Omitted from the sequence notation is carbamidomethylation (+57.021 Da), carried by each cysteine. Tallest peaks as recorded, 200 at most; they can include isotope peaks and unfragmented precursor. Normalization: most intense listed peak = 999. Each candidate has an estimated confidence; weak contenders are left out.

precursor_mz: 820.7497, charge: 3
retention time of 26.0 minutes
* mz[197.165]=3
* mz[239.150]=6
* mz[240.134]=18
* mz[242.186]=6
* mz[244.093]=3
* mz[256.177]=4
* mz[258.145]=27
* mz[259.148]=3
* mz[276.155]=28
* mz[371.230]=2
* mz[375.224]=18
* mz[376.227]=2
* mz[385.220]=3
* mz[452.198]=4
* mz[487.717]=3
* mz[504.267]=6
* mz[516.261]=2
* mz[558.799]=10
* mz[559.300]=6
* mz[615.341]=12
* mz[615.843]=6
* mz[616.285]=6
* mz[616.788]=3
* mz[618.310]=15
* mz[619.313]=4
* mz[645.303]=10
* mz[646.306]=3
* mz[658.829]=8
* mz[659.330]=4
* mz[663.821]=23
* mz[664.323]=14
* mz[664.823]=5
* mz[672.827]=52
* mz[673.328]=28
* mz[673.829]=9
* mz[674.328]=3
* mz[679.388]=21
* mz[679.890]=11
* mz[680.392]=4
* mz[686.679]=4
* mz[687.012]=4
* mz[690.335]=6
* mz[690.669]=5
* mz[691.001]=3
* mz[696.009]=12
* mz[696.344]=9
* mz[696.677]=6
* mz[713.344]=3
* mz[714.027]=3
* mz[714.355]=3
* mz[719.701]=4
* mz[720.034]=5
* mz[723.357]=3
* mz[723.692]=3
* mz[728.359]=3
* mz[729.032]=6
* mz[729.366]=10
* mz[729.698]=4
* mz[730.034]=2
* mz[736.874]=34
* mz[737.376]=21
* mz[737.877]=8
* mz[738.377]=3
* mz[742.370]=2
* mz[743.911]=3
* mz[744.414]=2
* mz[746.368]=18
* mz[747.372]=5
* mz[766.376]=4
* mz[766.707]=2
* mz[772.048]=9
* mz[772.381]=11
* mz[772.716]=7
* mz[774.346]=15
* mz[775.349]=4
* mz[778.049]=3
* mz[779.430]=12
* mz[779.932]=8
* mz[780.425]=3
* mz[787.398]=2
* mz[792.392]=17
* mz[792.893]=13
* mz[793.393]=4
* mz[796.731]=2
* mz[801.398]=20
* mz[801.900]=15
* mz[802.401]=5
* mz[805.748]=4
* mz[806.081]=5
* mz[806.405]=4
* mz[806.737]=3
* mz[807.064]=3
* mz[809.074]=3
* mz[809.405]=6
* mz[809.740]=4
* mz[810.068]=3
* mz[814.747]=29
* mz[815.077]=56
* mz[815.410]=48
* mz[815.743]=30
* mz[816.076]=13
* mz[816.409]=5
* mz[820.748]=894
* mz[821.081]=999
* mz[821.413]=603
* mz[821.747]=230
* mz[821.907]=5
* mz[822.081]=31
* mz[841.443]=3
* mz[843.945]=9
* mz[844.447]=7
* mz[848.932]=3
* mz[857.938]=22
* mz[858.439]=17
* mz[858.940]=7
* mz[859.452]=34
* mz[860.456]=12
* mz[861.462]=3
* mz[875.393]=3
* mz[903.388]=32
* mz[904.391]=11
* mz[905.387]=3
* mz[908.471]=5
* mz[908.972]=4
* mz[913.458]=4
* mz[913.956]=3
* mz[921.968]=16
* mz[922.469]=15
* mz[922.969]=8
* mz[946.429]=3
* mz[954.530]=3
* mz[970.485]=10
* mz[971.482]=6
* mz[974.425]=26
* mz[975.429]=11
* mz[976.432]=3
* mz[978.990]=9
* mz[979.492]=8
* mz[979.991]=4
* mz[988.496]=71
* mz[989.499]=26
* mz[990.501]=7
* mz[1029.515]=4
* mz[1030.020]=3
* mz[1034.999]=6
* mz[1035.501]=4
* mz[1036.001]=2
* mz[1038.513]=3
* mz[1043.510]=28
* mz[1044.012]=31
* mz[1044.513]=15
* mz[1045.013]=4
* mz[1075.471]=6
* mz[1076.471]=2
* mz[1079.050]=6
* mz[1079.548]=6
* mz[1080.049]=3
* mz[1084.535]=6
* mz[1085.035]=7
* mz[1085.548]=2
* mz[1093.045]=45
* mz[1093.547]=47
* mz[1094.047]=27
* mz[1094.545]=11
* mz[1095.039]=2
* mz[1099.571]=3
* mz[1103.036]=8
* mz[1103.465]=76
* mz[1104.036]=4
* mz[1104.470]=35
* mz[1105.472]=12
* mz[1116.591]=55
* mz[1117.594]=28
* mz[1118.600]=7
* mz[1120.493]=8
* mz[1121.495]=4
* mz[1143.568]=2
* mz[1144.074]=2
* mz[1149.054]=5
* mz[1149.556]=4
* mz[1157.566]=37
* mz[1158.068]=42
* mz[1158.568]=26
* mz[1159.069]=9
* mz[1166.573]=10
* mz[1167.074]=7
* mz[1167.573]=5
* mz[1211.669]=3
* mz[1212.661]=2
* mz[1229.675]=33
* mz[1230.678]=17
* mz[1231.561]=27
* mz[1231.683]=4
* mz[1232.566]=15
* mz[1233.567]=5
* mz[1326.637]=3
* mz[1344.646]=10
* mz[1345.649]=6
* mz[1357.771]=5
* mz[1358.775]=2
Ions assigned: 276.155 (y2), 375.224 (y3), 504.267 (y4), 618.310 (y5), 746.368 (y6), 859.452 (y7), 988.496 (y8), 1116.591 (y9), 558.799 (y9++), 1229.675 (y10), 615.341 (y10++), 1357.771 (y11), 679.388 (y11++), 743.911 (y12++), 779.430 (y13++), 843.945 (y14++), 908.471 (y15++), 1038.513 (y17++), 1103.036 (y18++), 256.177 (b2), 385.220 (b3), 516.261 (b4), 645.303 (b5), 774.346 (b6), 903.388 (b7), 452.198 (b7++), 974.425 (b8), 487.717 (b8++), 1103.465 (b9), 1231.561 (b10), 616.285 (b10++), 1344.646 (b11), 672.827 (b11++), 736.874 (b12++), 801.398 (b13++), 857.938 (b14++), 921.968 (b15++), 978.990 (b16++), 1043.510 (b17++), 1093.045 (b18++), 1157.566 (b19++), 258.145 (y2-H2O), 728.359 (y6-H2O), 841.443 (y7-H2O), 970.485 (y8-H2O), 1099.571 (y9-NH3), 1211.669 (y10-H2O), 1029.515 (y17-H2O++), 239.150 (b2-NH3), 1326.637 (b11-H2O), 663.821 (b11-H2O++), 792.392 (b13-H2O++), 848.932 (b14-H2O++), 913.458 (b15-NH3++), 1034.999 (b17-NH3++), 1084.535 (b18-NH3++), 1149.054 (b19-NH3++), 875.393 (a7), 946.429 (a8), 1075.471 (a9), 814.747 (precursor-H2O+++), 815.077 (precursor-NH3+++), 820.748 (precursor+++), 242.186 (KL internal), 244.093 (NE internal), 371.230 (EKL internal), 259.148 (y2-H2O isotope), 376.227 (y3 isotope), 559.300 (y9++ isotope), 615.843 (y10++ isotope), 616.788 (b10++ isotope), 619.313 (y5 isotope), 646.306 (b5 isotope), 664.323 (b11-H2O++ isotope), 664.823 (b11-H2O++ 2nd isotope), 673.328 (b11++ isotope), 673.829 (b11++ 2nd isotope), 674.328 (b11++ 3rd isotope), 679.890 (y11++ isotope), 680.392 (y11++ 2nd isotope), 737.376 (b12++ isotope), 737.877 (b12++ 2nd isotope), 738.377 (b12++ 3rd isotope), 744.414 (y12++ isotope), 747.372 (y6 isotope), 775.349 (b6 isotope), 779.932 (y13++ isotope), 792.893 (b13-H2O++ isotope), 793.393 (b13-H2O++ 2nd isotope), 801.900 (b13++ isotope), 802.401 (b13++ 2nd isotope), 815.410 (precursor-NH3+++ isotope), 815.743 (precursor-NH3+++ 2nd isotope), 816.076 (precursor-NH3+++ 3rd isotope), 821.081 (precursor+++ isotope), 821.413 (precursor+++ 2nd isotope), 821.747 (precursor+++ 3rd isotope), 844.447 (y14++ isotope), 858.439 (b14++ isotope), 858.940 (b14++ 2nd isotope), 860.456 (y7 isotope), 861.462 (y7 2nd isotope), 904.391 (b7 isotope), 905.387 (b7 2nd isotope), 908.972 (y15++ isotope), 913.956 (b15-NH3++ isotope), 922.469 (b15++ isotope), 922.969 (b15++ 2nd isotope), 971.482 (y8-H2O isotope), 975.429 (b8 isotope), 976.432 (b8 2nd isotope), 979.492 (b16++ isotope), 979.991 (b16++ 2nd isotope), 989.499 (y8 isotope), 990.501 (y8 2nd isotope), 1030.020 (y17-H2O++ isotope), 1035.501 (b17-NH3++ isotope), 1036.001 (b17-NH3++ 2nd isotope), 1044.012 (b17++ isotope), 1044.513 (b17++ 2nd isotope), 1045.013 (b17++ 3rd isotope), 1076.471 (a9 isotope), 1085.035 (b18-NH3++ isotope), 1093.547 (b18++ isotope), 1094.047 (b18++ 2nd isotope), 1094.545 (b18++ 3rd isotope), 1104.470 (b9 isotope), 1105.472 (b9 2nd isotope), 1117.594 (y9 isotope), 1118.600 (y9 2nd isotope), 1149.556 (b19-NH3++ isotope), 1158.068 (b19++ isotope), 1158.568 (b19++ 2nd isotope), 1159.069 (b19++ 3rd isotope), 1230.678 (y10 isotope), 1231.683 (y10 2nd isotope), 1232.566 (b10 isotope), 1233.567 (b10 2nd isotope), 1345.649 (b11 isotope), 1358.775 (y11 isotope)
Interpretation: VREMEEEAEKLKELQNEVEK
Assignment confidence: 0.99
PTMs: none; Formula: C103H174N28O39S; Monoisotopic mass: 2459.2214 Da; Protein: Polyadenylate-binding protein 2 (PABPN1, Q86U42); Observed mass: 2459.227 Da; Stretches of unproven order: V1-R2

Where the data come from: The sample was prepared from Homo sapiens. The protease used was trypsin. The fragments were produced by HCD.